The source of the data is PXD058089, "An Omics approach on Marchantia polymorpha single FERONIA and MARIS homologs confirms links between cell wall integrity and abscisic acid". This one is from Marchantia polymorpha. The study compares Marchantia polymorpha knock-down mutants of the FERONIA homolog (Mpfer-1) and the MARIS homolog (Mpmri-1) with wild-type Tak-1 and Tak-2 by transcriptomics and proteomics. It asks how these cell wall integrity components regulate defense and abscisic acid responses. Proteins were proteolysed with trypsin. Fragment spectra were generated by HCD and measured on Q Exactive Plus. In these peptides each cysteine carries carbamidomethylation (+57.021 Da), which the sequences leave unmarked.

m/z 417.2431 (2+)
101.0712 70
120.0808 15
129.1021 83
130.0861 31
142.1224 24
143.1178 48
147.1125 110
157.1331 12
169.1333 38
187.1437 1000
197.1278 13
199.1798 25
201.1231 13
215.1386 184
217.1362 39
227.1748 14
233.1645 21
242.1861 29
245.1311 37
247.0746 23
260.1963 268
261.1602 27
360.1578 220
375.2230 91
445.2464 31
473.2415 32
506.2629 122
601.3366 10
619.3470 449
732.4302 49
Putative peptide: TLLMDLK [99%]
Mods: none
Error: -1.4 ppm
Share of listed intensity explained: 90%
Order not fixed by the main ion series: none
Fragment assignments:
m/z 187.14: a2+
m/z 619.35: y5+
m/z 260.20: y2+
m/z 360.16: int. LMD
m/z 215.14: b2+
m/z 506.26: y4+
m/z 147.11: y1+
m/z 375.22: y3+
m/z 129.10: y1-H2O+
m/z 732.43: y6+
m/z 217.14: int. LM-CO
m/z 245.13: int. LM
m/z 473.24: int. LLMD
m/z 130.09: y1-NH3+
m/z 242.19: y2-H2O+
m/z 199.18: int. LL-CO
m/z 247.07: int. MD
m/z 227.17: int. LL
m/z 197.13: b2-H2O+
m/z 601.34: y5-H2O+